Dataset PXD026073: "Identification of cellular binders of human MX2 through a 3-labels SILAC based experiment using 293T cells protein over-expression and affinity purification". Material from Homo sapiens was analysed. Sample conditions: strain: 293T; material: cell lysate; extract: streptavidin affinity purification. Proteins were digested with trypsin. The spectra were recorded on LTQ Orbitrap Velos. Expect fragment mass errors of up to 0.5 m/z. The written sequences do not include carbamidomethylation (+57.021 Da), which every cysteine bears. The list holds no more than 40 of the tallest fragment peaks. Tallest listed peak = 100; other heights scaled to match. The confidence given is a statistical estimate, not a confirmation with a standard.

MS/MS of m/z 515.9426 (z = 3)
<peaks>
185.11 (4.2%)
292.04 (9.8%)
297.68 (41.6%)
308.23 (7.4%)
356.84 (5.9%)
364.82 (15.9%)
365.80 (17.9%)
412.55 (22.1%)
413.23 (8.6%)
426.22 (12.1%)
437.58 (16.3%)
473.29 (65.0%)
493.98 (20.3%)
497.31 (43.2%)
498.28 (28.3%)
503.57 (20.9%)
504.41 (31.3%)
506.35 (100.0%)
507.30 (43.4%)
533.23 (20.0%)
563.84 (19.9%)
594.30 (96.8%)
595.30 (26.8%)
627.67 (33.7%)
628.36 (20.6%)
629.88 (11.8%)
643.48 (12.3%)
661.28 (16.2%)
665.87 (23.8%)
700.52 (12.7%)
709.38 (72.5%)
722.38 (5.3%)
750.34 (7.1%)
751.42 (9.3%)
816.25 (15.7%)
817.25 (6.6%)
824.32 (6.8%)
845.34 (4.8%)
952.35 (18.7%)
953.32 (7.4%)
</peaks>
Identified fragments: {"y1 +R(+10)": 185.11, "y3 +QI": 426.22, "y4 +A": 497.31, "y5 +P": 594.30, "y5^2": 297.68, "y6^2 +K(+8)": 365.80, "y7 +D": 845.34, "y8^2 +R(+10)": 506.35, "y9^2 +D": 563.84, "y10^2 +Q": 627.67, "y11^2 +Y": 709.38, "y11^3": 473.29, "b3 +GAY": 292.04, "b7": 816.25, "b8 +K(+8)": 952.35, "y6-H2O^2": 356.84, "y11-H2O^2": 700.52, "y5 iso1": 595.30, "b7 iso1": 817.25, "b8 iso1": 953.32}
Plausible peptides:
* GAYQDR(+10)DK(+8)PAQIR(+10) (99%)
Modifications: a heavy SILAC label on R6, a heavy SILAC label on K8 and a heavy SILAC label on R13
Theoretical neutral mass: 1544.8054 Da
Error: +0.4 ppm
Bond coverage: 10 of 12
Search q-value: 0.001
Neutral mass: 1544.806 Da
Order not shown by the fragments: G1-A2, Q11-I12